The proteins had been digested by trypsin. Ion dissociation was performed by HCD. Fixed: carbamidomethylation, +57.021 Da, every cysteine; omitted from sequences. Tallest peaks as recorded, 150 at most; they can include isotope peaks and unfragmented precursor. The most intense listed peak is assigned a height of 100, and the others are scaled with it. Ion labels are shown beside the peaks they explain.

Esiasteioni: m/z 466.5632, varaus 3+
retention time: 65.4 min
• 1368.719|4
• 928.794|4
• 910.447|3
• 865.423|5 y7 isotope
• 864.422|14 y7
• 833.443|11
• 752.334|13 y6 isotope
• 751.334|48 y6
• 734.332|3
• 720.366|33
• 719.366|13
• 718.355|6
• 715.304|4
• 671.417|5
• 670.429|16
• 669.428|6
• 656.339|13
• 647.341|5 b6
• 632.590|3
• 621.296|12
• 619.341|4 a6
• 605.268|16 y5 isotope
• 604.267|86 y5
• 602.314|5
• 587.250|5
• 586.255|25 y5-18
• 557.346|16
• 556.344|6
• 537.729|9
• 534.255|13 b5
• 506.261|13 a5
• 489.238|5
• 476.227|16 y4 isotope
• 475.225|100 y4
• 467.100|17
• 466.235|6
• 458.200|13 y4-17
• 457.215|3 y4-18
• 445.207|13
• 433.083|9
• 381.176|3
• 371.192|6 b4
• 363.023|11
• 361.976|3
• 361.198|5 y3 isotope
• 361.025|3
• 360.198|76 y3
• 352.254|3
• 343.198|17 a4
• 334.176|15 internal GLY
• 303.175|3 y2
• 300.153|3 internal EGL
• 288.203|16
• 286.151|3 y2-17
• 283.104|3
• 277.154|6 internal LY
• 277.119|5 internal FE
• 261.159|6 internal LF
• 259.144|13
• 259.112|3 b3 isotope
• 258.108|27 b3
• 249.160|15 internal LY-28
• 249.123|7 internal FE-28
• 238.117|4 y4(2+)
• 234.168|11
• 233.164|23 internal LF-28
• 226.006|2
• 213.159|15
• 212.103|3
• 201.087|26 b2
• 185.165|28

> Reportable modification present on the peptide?
Yes, the peptide has deamidation on N9.

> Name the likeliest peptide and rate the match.
1) AEGLYLFEN(deam)GQR | almost certain

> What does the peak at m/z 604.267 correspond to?
m/z 604.267 represents y5, namely the last 5 residues (ENGQR), charge 1+.

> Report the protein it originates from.
C-type lectin domain family 11 member A (CLEC11A, Q9Y240), residues 247 to 258.